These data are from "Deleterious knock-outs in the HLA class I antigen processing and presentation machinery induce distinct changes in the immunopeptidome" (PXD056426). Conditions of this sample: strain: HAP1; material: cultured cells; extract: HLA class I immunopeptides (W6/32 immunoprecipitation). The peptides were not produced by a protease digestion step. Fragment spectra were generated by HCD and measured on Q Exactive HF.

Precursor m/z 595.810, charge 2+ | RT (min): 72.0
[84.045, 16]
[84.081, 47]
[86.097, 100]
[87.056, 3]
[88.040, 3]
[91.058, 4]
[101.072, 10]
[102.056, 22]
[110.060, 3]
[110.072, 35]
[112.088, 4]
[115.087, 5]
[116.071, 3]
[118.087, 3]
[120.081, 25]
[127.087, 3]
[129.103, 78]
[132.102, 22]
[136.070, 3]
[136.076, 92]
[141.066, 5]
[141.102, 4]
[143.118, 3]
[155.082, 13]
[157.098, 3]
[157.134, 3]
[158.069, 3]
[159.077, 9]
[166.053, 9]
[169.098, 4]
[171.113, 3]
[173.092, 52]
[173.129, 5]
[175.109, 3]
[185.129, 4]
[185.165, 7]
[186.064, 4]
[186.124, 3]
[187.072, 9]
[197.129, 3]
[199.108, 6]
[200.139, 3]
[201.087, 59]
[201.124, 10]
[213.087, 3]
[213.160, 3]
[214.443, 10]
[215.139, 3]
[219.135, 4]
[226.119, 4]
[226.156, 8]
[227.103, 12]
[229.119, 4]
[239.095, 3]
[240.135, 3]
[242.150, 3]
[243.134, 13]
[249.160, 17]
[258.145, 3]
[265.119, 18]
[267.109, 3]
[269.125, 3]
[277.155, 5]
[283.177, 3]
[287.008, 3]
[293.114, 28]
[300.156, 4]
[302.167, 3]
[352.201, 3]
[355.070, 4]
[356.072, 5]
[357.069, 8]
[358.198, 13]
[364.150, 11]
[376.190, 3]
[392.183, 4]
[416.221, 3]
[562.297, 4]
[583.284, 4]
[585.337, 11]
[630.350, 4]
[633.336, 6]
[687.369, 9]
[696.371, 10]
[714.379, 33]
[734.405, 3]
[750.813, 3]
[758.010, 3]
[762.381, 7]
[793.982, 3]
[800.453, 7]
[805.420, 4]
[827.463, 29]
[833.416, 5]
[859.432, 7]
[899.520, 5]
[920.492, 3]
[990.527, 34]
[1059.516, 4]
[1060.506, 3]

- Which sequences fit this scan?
  AEYLERAPEL
Probability: 99%

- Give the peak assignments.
  imm. E-H2O = 84.045, imm. L/I = 86.097, imm. E = 102.056, imm. R-NH3 = 112.088, y1 = 132.102, imm. Y = 136.076, internal AP-CO = 141.102, internal AP = 169.098, a2 = 173.092, internal PE-CO = 199.108, b2 = 201.087, internal PE = 227.103, y2-H2O = 243.134, internal YL-CO = 249.160, internal EY-CO = 265.119, internal YL = 277.155, internal EY = 293.114, y3 = 358.198, b3 = 364.150, internal YLER = 562.297, y5 = 585.337, y6-H2O = 696.371, y6 = 714.379, b6 = 762.381, a7 = 805.420, y7 = 827.463, b7 = 833.416, y8 = 990.527, b9 = 1059.516

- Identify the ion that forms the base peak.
  Assignment for m/z 86.097: imm. L/I, i.e. the immonium ion of leucine or isoleucine.

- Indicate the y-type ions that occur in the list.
  y1, y3, y5, y6, y7 and y8.

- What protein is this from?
  5'-3' exoribonuclease 1 (XRN1, Q8IZH2), residues 988 to 997.

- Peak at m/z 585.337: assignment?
  That's y5 at m/z 585.337, in other words the last 5 residues (RAPEL), charge 1+.